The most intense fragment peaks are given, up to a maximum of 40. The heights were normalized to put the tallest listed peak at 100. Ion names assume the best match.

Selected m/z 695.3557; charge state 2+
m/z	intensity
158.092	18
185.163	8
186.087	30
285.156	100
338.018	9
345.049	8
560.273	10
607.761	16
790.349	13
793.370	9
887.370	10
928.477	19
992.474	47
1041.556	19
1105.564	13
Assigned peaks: 158.092 a2, 186.087 b2, 285.156 b3, 793.370 y7, 928.477 y9-CH4SO, 992.474 y9, 1041.556 y10-CH4SO, 1105.564 y10
Candidate: NAVLAQAEELGM(+15.99)K (confidence 90%)
Modifications: oxidation on M12
Chemical formula: C58H100N16O21S
Monoisotopic mass: 1388.6970 Da
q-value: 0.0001
Protein: DUF1014-domain-containing protein (CELE_Y41D4B.11, Q95Y11)
Location: 76-88
Observed mass: 1388.697 Da

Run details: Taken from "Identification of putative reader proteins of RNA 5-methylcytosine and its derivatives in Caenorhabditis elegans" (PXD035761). Organism of origin: Caenorhabditis elegans. Conditions of this sample: material: whole worm lysate, RNA bait pulldown; time: gravid adult; medium: NGM plates with E. coli HB101. Cleaved with trypsin. Instrument | Q Exactive. The peak lists were processed by MaxQuant, which moves fragments of known charge to their 1+ m/z.